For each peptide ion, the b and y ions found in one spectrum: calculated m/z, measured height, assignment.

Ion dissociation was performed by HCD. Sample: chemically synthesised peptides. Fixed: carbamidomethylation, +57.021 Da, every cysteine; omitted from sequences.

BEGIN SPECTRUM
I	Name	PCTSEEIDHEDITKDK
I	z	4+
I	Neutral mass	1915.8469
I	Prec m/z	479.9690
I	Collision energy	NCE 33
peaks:
#1 147.113 / 100.00 <y1>
#2 258.091 / 33.11 <b2>
#3 262.140 / 39.36 <y2>
#4 329.170 / 11.53 <y8(3+)>
#5 359.138 / 22.36 <b3>
#6 390.235 / 16.43 <y3>
#7 405.207 / 7.68 <y10(3+)>
#8 446.170 / 14.12 <b4>
#9 491.282 / 35.11 <y4>
#10 493.251 / 49.71 <y8(2+)>
#11 550.765 / 57.86 <y9(2+)>
#12 575.213 / 23.21 <b5>
#13 607.307 / 36.65 <y10(2+)>
#14 657.251 / 17.68 <b11(2+)>
#15 671.828 / 27.59 <y11(2+)>
#16 736.349 / 12.38 <y12(2+)>
#17 779.865 / 16.43 <y13(2+)>
#18 848.436 / 12.07 <y7>
END SPECTRUM

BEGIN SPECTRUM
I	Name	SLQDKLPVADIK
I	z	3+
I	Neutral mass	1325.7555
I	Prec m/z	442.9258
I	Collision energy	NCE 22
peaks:
#1 147.113 / 16.77 <y1>
#2 201.123 / 40.99 <b2>
#3 260.197 / 27.95 <y2>
#4 321.695 / 44.38 <y6(2+)>
#5 343.198 / 12.31 <b6(2+)>
#6 391.724 / 13.95 <b7(2+)>
#7 446.261 / 19.62 <y4>
#8 499.798 / 21.02 <y9(2+)>
#9 545.329 / 9.06 <y5>
#10 563.827 / 100.00 <y10(2+)>
#11 572.304 / 27.42 <b5>
#12 642.382 / 48.88 <y6>
#13 685.388 / 21.50 <b6>
END SPECTRUM

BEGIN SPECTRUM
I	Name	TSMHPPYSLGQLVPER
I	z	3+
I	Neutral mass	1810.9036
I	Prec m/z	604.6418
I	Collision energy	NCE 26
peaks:
#1 175.119 / 5.87 <y1>
#2 189.087 / 1.81 <b2>
#3 201.111 / 5.83 <y3(2+)>
#4 250.645 / 3.23 <y4(2+)>
#5 371.216 / 1.95 <y6(2+)>
#6 399.727 / 1.83 <y7(2+)>
#7 401.214 / 100.00 <y3>
#8 451.197 / 4.73 <b8(2+)>
#9 457.186 / 8.14 <b4>
#10 500.283 / 76.27 <y4>
#11 507.739 / 6.12 <b9(2+)>
#12 536.250 / 9.04 <b10(2+)>
#13 554.239 / 1.02 <b5>
#14 600.279 / 29.88 <b11(2+)>
#15 613.367 / 66.80 <y5>
#16 656.821 / 18.77 <b12(2+)>
#17 678.370 / 8.49 <y12(2+)>
#18 706.356 / 6.17 <b13(2+)>
#19 741.425 / 19.51 <y6>
#20 798.447 / 34.50 <y7>
#21 814.355 / 9.33 <b7>
#22 901.387 / 28.32 <b8>
#23 911.531 / 2.04 <y8>
#24 998.563 / 1.98 <y9>
#25 1014.471 / 20.03 <b9>
#26 1071.493 / 14.94 <b10>
#27 1199.551 / 20.72 <b11>
#28 1312.635 / 4.00 <b12>
END SPECTRUM

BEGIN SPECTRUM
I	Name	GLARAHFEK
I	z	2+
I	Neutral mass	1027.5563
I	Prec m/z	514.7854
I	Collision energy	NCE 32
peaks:
#1 147.113 / 96.34 <y1>
#2 171.113 / 40.87 <b2>
#3 276.155 / 39.58 <y2>
#4 303.677 / 21.58 <b6(2+)>
#5 377.211 / 36.84 <b7(2+)>
#6 423.224 / 30.69 <y3>
#7 429.733 / 24.77 <y7(2+)>
#8 441.733 / 100.00 <b8(2+)>
#9 606.347 / 75.83 <b6>
#10 753.415 / 49.83 <b7>
#11 858.458 / 20.91 <y7>
#12 882.458 / 68.70 <b8>
END SPECTRUM

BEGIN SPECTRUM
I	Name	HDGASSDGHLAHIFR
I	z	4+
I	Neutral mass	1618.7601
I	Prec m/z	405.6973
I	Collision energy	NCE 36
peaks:
#1 175.119 / 55.91 <y1>
#2 253.093 / 55.32 <b2>
#3 286.669 / 15.98 <y4(2+)>
#4 310.115 / 100.00 <b3>
#5 322.187 / 80.27 <y2>
#6 381.152 / 29.17 <b4>
#7 435.271 / 44.38 <y3>
#8 572.330 / 43.04 <y4>
#9 643.367 / 66.21 <y5>
#10 756.452 / 53.81 <y6>
END SPECTRUM

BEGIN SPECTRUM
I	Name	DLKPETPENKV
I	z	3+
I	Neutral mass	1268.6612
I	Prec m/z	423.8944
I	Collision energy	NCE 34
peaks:
#1 118.086 / 24.65 <y1>
#2 229.118 / 19.24 <b2>
#3 246.181 / 25.44 <y2>
#4 292.158 / 2.31 <b5(2+)>
#5 293.663 / 100.00 <y5(2+)>
#6 342.682 / 1.79 <b6(2+)>
#7 344.187 / 3.39 <y6(2+)>
#8 357.213 / 8.65 <b3>
#9 360.224 / 31.64 <y3>
#10 457.235 / 5.03 <y8(2+)>
#11 489.267 / 23.35 <y4>
#12 521.282 / 5.39 <y9(2+)>
#13 583.309 / 47.29 <b5>
#14 586.320 / 72.12 <y5>
#15 684.356 / 13.87 <b6>
#16 687.367 / 2.39 <y6>
#17 913.463 / 3.74 <y8>
END SPECTRUM

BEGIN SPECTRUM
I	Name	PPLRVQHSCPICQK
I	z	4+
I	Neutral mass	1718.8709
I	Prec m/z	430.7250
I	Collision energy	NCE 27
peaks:
#1 147.113 / 49.24 <y1>
#2 275.171 / 4.80 <y2>
#3 323.173 / 61.04 <y5(2+)>
#4 359.187 / 44.38 <b9(3+)>
#5 414.746 / 34.94 <b7(2+)>
#6 435.202 / 90.72 <y3>
#7 458.262 / 22.89 <b8(2+)>
#8 538.277 / 100.00 <b9(2+)>
#9 541.613 / 93.99 <y13(3+)>
#10 548.286 / 32.52 <y4>
#11 643.345 / 17.80 <b11(2+)>
#12 645.339 / 93.65 <y5>
#13 691.425 / 6.13 <b6>
END SPECTRUM